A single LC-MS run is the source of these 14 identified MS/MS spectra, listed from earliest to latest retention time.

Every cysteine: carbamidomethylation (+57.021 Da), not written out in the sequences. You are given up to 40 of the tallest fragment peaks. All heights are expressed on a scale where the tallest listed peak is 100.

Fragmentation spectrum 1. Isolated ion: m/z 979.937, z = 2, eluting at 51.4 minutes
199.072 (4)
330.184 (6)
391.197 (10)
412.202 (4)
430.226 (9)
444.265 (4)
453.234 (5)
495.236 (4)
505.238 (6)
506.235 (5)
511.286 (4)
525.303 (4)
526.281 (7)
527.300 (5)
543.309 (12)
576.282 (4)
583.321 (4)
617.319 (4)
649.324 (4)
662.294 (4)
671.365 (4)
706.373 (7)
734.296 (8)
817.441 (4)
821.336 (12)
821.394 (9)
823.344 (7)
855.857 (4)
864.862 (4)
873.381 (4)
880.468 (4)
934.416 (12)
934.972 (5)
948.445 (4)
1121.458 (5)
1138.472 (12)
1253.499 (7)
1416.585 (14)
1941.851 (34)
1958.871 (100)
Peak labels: parent (1958.871), y11 (1138.472), y9 (934.416), b5 (543.309), y8 (821.336), y3 (391.197), b7 (821.394), y12 (1253.499), b5-NH3 (526.281), b6 (706.373), y5 (505.238), y11-NH3 (1121.458), b5-H2O (525.303)
Proposed sequence: TLNLTYDGM(ox)LSNDGGM(ox)PK 90%

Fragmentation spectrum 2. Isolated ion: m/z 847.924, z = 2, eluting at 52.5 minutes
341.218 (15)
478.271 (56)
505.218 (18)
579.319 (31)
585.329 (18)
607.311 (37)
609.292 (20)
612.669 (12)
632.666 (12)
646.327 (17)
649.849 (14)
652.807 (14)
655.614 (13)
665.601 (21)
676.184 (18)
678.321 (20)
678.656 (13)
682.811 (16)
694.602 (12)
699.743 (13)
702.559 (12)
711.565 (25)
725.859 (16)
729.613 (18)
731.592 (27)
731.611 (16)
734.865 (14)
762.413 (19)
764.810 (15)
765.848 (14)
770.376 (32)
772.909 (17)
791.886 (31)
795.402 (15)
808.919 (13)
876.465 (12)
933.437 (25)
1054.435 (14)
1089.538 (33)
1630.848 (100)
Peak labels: b4 (478.271), b5 (607.311), b6 (770.376), a5 (579.319), b7 (933.437), b10²⁺ (609.292), y7 (762.413), y6-CH4SO (585.329), b11²⁺ (682.811), y12-NH3²⁺ (725.859), b3 (341.218)
Proposed sequence: INIHEYYLGNM(ox)LAK 99%

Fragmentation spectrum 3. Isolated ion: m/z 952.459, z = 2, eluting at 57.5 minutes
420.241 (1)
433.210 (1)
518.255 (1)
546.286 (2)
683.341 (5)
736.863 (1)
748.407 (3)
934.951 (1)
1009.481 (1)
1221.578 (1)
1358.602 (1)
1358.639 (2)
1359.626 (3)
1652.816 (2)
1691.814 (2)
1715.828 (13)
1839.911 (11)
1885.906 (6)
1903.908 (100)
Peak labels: parent (1903.908), y14 (1715.828), b6 (683.341), y7 (748.407), b5 (546.286), y11 (1358.639), y4 (420.241), y10 (1221.578), b4 (433.210), b8 (1009.481)
Proposed sequence: STPFLHYYM(ox)SQISSVK 90%

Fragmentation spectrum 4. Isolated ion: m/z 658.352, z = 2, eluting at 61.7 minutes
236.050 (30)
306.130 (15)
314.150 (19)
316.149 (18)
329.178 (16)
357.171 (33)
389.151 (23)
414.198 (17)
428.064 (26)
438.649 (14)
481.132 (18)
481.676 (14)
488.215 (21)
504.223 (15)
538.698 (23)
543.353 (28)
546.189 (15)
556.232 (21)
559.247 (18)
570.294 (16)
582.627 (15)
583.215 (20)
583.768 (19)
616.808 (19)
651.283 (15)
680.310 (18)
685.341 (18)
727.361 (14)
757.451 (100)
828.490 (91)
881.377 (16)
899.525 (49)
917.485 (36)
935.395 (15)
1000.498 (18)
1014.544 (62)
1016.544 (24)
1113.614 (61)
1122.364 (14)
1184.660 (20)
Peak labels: y7 (757.451), y8 (828.490), y10 (1014.544), y11 (1113.614), y9 (899.525), y5 (543.353), b5 (488.215), y12 (1184.660), b6 (559.247)
Proposed sequence: MAVDAAVDGVVIR 99%

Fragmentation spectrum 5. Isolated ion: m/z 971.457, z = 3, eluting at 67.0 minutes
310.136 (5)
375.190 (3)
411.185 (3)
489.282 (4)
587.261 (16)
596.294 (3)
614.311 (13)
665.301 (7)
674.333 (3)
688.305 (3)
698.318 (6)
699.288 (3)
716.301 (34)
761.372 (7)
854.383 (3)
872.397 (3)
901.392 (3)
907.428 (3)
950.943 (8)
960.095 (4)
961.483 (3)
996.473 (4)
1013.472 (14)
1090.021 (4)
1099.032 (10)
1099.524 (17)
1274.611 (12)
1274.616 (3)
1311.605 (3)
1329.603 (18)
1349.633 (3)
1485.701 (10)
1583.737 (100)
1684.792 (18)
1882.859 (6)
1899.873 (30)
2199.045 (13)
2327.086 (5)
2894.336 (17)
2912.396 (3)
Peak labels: y15 (1583.737), b6 (716.301), y18 (1899.873), y16 (1684.792), b12 (1329.603), y21²⁺ 13C (1099.524), b5 (587.261), b9 (1013.472), int PSISQT (614.311), y21²⁺ (1099.032), y7 (761.372), y18-NH3 (1882.859), int PPD (310.136), y21-H2O²⁺ (1090.021), y12 (1274.616), a6 (688.305), b12-H2O (1311.605), y9 (961.483), y6 (674.333), y3 (375.190), int TPPD (411.185)
Proposed sequence: SQLEEEPSISQTPPDPESSLSGELNNK 90%

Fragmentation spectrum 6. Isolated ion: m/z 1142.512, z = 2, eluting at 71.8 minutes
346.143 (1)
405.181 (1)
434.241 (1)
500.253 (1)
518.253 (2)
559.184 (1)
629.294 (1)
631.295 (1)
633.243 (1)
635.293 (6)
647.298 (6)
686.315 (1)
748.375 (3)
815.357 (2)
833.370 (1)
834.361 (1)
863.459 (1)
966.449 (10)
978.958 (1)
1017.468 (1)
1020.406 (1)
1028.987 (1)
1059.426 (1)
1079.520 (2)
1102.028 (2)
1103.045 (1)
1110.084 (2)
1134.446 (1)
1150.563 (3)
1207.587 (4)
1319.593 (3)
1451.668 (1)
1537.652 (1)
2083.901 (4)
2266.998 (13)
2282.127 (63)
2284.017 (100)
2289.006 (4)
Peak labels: parent (2284.017), y9 (966.449), y6 (635.293), b6 (647.298), y20 (2083.901), y12 (1207.587), y7 (748.375), y13-NH3 (1319.593), y11 (1150.563), b5 (518.253), b8-H2O (815.357), y10 (1079.520), b8 (833.370), b11 (1134.446), b6-H2O (629.294), b10-H2O (1059.426), b4 (405.181), b7-H2O (686.315), y14 (1451.668), b5-H2O (500.253)
Proposed sequence: SIM(ox)GLEGEDEGAISMLSDNTAK 90%

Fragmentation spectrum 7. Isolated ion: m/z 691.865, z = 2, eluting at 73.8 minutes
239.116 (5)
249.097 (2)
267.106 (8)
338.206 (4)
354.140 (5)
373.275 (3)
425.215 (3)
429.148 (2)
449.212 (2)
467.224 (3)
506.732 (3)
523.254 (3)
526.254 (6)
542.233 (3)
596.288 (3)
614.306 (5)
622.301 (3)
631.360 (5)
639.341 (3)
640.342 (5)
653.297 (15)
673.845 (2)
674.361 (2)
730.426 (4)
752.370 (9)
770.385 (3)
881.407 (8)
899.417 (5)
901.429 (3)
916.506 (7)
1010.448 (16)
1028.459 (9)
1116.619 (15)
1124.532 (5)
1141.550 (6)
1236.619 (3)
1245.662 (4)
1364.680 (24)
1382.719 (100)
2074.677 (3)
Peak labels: parent (1382.719), b8 (1010.448), b5 (653.297), y9 (1116.619), b6 (752.370), b7 (881.407), b2 (267.106), y7 (916.506), b3 (354.140), y5 (631.360), y6 (730.426), y10 (1245.662), b4 (467.224), b10 (1236.619), y3 (373.275), b4-H2O (449.212), b2-H2O (249.097)
Proposed sequence: HESLWVEELLK 99%

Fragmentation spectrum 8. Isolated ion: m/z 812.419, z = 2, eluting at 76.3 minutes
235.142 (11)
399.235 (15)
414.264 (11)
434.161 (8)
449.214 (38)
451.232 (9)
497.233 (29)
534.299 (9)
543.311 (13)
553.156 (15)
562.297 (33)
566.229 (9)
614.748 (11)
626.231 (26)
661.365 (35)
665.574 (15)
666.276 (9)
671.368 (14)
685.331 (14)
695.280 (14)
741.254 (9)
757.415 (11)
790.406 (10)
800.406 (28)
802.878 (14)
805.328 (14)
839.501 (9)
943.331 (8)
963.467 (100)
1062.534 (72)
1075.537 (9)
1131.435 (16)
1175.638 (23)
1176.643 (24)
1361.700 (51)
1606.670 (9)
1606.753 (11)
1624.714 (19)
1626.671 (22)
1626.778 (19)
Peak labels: y8 (963.467), y9 (1062.534), y11 (1361.700), b3 (449.214), b5 (661.365), b4 (562.297), y7 (800.406), y10 13C (1176.643), y10 (1175.638), int VWL (399.235), y6 (671.368), y5 (543.311), y4 (414.264), a2 (235.142), a4 (534.299)
Proposed sequence: YVWLVYEQEGPLK 99%

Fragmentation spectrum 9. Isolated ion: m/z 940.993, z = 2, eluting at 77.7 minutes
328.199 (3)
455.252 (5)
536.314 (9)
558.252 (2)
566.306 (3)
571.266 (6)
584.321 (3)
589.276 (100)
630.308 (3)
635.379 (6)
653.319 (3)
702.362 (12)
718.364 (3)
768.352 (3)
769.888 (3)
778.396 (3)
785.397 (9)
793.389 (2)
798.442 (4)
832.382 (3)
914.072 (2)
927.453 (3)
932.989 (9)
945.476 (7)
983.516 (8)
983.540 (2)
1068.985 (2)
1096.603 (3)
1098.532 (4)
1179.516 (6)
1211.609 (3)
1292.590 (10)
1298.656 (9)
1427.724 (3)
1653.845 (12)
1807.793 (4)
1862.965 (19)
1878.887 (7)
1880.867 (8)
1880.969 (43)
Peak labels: parent (1880.969), y14 (1653.845), y4 (536.314), y11 (1298.656), y8 (983.516), y5 (635.379), b4 (455.252), y6 (798.442), y9 (1096.603), b6-NH3 (653.319), b7-NH3 (768.352), y10 (1211.609)
Proposed sequence: QVVQQSDLGQYVTFLR 99%

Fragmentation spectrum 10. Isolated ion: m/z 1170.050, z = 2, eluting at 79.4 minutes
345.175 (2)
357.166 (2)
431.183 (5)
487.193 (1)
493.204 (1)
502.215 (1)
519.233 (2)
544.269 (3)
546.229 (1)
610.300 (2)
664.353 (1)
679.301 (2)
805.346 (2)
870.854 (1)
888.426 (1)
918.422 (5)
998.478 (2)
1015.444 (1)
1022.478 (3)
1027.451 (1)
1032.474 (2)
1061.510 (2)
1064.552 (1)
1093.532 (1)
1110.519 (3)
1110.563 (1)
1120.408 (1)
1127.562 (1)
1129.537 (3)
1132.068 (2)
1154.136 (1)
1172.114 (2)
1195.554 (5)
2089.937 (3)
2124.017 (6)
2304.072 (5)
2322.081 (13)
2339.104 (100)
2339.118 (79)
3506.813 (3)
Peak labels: parent (2339.104), y19 (2124.017), b8 (918.422), b4 (431.183), y9 (1022.478), b5 (544.269), y20-H2O²⁺ (1110.519), b9 (1032.474), b7 (805.346), y5 (519.233), y18²⁺ (998.478), y5-NH3 (502.215), b10-H2O (1127.562), b9-NH3 (1015.444), y10 (1093.532)
Proposed sequence: TNQSLTCLNLTANEFLDEGAK 90%

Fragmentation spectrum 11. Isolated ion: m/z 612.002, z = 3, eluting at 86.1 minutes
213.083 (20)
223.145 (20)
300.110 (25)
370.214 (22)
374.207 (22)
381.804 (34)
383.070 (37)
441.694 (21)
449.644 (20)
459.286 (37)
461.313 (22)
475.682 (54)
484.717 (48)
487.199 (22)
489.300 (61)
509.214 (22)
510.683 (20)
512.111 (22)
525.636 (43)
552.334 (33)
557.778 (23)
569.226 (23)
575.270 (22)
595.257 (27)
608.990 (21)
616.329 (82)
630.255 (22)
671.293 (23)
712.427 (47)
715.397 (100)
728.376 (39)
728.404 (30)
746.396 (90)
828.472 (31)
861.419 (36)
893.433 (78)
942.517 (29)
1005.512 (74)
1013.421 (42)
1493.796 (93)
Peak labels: b6 (715.397), y6 (746.396), y7 (893.433), y4 (489.300), b5 (552.334), b7 (828.472), y8-CH4SO (942.517), int PLY (374.207)
Proposed sequence: IEVPLYLLM(ox)EQTQLK 90%

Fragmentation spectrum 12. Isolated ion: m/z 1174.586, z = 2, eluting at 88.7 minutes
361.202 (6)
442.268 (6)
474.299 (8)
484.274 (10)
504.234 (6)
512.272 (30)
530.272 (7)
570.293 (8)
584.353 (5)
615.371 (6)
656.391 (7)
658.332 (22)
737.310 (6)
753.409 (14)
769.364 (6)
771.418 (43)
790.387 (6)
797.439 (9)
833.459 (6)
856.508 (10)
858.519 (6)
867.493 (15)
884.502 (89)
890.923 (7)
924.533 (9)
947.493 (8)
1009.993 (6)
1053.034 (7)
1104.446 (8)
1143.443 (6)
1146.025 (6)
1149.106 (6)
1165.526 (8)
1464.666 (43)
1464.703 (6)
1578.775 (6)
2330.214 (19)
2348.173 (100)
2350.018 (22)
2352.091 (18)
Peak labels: parent (2348.173), b8 (884.502), y13 (1464.666), b7 (771.418), b5-H2O (512.272), b6 (658.332), b7-H2O (753.409), a8 (856.508), y4 (474.299), y8 (947.493), b5 (530.272)
Proposed sequence: DLTSIQLLPSGEM(ox)DPNFISVR 90%

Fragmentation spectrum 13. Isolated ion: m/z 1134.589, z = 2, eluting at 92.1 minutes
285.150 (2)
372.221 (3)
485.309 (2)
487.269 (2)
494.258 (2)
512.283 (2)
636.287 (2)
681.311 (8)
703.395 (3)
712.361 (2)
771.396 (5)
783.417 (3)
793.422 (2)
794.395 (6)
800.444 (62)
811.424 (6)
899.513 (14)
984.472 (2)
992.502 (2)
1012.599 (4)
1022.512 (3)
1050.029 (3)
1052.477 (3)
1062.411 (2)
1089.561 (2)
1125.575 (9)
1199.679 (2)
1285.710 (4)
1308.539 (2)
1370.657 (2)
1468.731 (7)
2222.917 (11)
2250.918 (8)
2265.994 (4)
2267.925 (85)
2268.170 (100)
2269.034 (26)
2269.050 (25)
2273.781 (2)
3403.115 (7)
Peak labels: parent (2268.170), y7 (800.444), y8 (899.513), parent-H2O²⁺ (1125.575), b7-NH3 (681.311), b14 (1468.731), b8-NH3 (794.395), b8 (811.424), y11 (1285.710), y9 (1012.599), y7-NH3 (783.417), b11-H2O (1052.477), y6 (703.395), b8-H2O (793.422), b5 (512.283), b3 (285.150), y18²⁺ (992.502)
Proposed sequence: VANLNGELGDSWIVPLDNLTK 90%

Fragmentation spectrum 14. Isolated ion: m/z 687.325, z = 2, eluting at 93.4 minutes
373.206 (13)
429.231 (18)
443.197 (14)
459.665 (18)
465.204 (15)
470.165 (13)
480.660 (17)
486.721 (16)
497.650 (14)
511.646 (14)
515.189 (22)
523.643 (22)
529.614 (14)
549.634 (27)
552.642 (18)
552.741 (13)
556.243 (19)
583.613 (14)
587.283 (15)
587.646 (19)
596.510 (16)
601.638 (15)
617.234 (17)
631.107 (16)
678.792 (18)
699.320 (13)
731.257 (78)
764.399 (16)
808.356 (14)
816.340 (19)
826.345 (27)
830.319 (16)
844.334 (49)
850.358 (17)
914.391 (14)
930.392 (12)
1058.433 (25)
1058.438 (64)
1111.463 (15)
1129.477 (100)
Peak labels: b10 (1129.477), b6 (731.257), b9 (1058.438), b7 (844.334), b7-H2O (826.345), int HDFD (515.189), b10-H2O²⁺ (556.243), b10-H2O (1111.463)
Proposed sequence: ESHDFDLVDALL 90%

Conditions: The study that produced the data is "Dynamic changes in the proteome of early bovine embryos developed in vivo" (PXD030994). The analysed material came from Bos taurus. The study follows proteome changes across preimplantation development of bovine embryos produced in vivo in superovulated, inseminated donor cows. Pools of embryos at successive stages (8-12 cell, morula, compact morula, blastocyst in these runs) were compared by label-free spectral counting, with pairwise comparisons between consecutive stages. The sample: strain: Holstein (donor dams); material: pooled embryos; setting: developed in vivo; time: 8-12 cell stage. The digestion used trypsin. Instrument for these spectra: timsTOF Pro.